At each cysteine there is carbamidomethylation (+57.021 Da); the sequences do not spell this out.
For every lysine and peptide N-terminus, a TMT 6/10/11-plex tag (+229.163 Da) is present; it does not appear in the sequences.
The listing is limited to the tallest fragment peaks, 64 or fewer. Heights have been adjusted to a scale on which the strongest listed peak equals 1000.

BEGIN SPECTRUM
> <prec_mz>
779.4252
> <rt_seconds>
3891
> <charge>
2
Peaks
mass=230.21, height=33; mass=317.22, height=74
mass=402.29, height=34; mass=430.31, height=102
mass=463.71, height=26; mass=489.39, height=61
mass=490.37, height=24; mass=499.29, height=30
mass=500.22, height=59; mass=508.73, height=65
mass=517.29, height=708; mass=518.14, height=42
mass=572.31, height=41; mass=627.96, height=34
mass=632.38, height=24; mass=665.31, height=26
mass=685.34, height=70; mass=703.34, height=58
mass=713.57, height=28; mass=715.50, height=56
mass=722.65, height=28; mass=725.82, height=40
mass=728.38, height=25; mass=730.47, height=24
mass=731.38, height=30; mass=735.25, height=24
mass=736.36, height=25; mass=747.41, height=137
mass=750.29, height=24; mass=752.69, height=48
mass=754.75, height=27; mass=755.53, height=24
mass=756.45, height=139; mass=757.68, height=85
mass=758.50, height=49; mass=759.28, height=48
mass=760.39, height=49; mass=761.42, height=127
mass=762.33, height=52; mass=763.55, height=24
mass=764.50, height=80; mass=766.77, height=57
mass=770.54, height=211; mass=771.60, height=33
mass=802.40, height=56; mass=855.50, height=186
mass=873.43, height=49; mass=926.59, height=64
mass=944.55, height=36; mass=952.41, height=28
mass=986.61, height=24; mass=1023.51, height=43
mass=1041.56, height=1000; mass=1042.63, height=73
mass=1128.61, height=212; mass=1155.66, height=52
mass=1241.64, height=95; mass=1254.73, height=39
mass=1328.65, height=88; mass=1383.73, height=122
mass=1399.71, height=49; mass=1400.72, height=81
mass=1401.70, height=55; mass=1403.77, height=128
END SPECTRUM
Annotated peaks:
632.38  y5
703.34  y6
802.40  y7
873.43  y8
944.55  y9
1041.56  y10
1128.61  y11
1241.64  y12
317.22  b1
430.31  b2
756.45  b6
855.50  b7
926.59  b8
1155.66  b10
1254.73  b11
1383.73  b12
500.22  y4-NH3
402.29  a2
489.39  a3
517.29  y4 or b3
770.54  precursor-H2O++
1042.63  y10 isotope
Interpretation: SLSPAAVADNVER
ID confidence: very high, 99%
Other candidates: none found
Modifications: only the fixed ones
Calculated mass: 1556.8361 Da
Precursor mass error: -0.2 ppm
Explained intensity: 63%
Cleavages seen: 11 of 12
Protein: Bifunctional arginine demethylase and lysyl-hydroxylase JMJD6 (JMJD6, Q6NYC1)
Species: Homo sapiens
Observed mass: 1556.836 Da
Termini: one end was not made by the enzyme

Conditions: In terms of species, the sample is from Homo sapiens. Sample details: fraction: 17. Protein digestion was performed with trypsin. The instrument in this experiment was Orbitrap Fusion Lumos; ions were fragmented by CID. The fragment scans are low resolution (about ±0.5 m/z).